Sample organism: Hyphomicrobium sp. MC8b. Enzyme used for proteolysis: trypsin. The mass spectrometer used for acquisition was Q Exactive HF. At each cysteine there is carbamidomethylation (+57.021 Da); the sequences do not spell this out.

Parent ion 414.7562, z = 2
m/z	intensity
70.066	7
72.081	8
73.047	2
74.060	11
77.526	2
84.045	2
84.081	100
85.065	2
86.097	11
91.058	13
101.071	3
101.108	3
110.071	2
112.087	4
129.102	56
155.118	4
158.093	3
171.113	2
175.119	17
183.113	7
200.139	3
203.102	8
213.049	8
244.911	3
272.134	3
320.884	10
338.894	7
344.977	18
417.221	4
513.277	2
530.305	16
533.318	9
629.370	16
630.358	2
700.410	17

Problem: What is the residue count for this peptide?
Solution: Length: 7 residues.

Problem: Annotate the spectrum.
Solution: {"y1": 175.12, "y3": 417.22, "y4": 530.31, "y5": 629.37, "y6": 700.41, "b2": 200.14, "y1-NH3": 158.09, "y2-NH3": 272.13, "y4-NH3": 513.28, "b2-NH3": 183.11, "a1": 101.11, "Imm-V": 72.08, "Imm-Q-NH3": 84.05, "Imm-K-NH3": 84.08, "Imm-L/I": 86.10, "Imm-Q": 101.07, "Imm-R-NH3": 112.09}

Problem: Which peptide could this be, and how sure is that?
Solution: KAVLQNR
Assignment confidence: near certain, 99%

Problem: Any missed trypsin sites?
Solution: Missed sites: 1, after K1.

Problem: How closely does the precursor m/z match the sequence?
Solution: The calculated m/z is 414.7561, so the error is +0.1 ppm.